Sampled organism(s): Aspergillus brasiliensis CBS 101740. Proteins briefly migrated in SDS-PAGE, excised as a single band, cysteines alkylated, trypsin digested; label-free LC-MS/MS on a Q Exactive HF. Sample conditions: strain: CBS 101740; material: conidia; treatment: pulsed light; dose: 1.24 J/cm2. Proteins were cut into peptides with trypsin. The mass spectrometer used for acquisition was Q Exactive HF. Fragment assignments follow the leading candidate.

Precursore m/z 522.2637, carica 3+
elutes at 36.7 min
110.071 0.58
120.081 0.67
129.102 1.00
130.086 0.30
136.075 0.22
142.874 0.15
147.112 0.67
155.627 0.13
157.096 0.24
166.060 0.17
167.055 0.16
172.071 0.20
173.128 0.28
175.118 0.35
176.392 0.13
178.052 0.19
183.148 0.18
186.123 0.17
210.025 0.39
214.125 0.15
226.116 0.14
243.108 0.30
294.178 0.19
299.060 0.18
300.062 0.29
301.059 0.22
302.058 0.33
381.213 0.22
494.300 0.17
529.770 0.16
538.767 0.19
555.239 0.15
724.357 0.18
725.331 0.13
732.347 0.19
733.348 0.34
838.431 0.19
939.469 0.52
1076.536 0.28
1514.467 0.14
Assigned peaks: [(110.071, "imm(H)"), (120.081, "imm(F)"), (129.102, "a2"), (130.086, "y1-NH3"), (147.112, "y1"), (157.096, "b2"), (172.071, "internal-GN"), (243.108, "internal-GNA"), (294.178, "y2"), (381.213, "y3"), (494.300, "y4"), (529.770, "y9-H2O^2"), (538.767, "y9^2"), (724.357, "y13-H2O^2"), (733.348, "y13^2"), (838.431, "y7"), (939.469, "y8"), (1076.536, "y9")]
Candidate: VGNAFHTNTELSFK
Confidence: very high, 99%
Also possible: nothing close
Modifications: none; Elemental formula: C70H105N19O22; Monoisotopic mass: 1563.7682 Da; Mass error: +0.7 ppm; Explained intensity: 59%; Backbone bonds with an ion: 9 of 13; Precursor neutral mass: 1563.769 Da